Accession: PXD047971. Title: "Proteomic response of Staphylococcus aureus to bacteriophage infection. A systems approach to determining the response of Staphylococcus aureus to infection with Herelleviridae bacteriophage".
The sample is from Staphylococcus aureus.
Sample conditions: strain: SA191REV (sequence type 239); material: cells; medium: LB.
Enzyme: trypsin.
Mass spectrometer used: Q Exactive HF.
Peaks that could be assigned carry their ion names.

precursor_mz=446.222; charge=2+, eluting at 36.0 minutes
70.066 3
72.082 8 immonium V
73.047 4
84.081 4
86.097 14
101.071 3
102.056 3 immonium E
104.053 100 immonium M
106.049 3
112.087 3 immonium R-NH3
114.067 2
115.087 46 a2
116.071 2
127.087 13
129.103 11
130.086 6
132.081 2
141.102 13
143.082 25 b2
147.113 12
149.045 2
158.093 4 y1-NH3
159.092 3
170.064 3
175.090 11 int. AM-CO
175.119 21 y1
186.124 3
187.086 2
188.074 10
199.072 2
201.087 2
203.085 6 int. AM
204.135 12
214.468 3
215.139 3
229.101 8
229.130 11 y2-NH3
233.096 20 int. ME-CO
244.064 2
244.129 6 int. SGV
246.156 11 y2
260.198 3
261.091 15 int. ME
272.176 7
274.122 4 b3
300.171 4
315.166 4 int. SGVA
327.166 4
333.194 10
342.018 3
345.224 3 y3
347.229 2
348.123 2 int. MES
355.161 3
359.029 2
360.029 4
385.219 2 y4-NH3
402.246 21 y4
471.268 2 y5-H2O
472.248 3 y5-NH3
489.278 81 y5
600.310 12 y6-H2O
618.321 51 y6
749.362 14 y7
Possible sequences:
- AAMESGVAR, probability 99%
Molecular formula: C35H62N12O13S; Monoisotopic mass: 890.4280 Da; Intensity explained: 72%